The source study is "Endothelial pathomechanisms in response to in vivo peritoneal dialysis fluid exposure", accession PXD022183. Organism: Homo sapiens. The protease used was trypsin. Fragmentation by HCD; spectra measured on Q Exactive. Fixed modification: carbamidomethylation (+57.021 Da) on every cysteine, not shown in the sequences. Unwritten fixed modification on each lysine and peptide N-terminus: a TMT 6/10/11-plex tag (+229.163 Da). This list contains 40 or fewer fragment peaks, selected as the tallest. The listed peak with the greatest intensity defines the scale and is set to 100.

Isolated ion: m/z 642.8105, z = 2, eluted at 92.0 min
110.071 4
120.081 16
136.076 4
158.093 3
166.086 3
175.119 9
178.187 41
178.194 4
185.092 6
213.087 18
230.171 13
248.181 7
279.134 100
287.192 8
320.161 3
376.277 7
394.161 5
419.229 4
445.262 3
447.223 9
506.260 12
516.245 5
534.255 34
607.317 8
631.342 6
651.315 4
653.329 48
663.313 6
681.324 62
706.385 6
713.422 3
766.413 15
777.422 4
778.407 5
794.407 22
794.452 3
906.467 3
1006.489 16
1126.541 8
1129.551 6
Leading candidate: GCSFLPDPY, confident
Formula: C56[13C]4H86N11[15N]O17S
Monoisotopic mass: 1283.6059 Da
Precursor error: +0.4 ppm
Matched intensity: 74%
Protein: Prosaposin (PSAP, P07602)
Residues: 439-447
Taxon: Homo sapiens
Specificity: one end was not made by the enzyme
Assigned peaks:
* 279.134 = y2
* 394.161 = y3
* 287.192 = b1
* 447.223 = b2
* 534.255 = b3
* 681.324 = b4
* 794.407 = b5
* 1006.489 = b7
* 516.245 = b3-H2O
* 663.313 = b4-H2O
* 419.229 = a2
* 506.260 = a3
* 653.329 = a4
* 766.413 = a5
* 185.092 = int PD-CO
* 213.087 = int PD
* 120.081 = Imm-F
* 136.076 = Imm-Y
* 230.171 = tag ion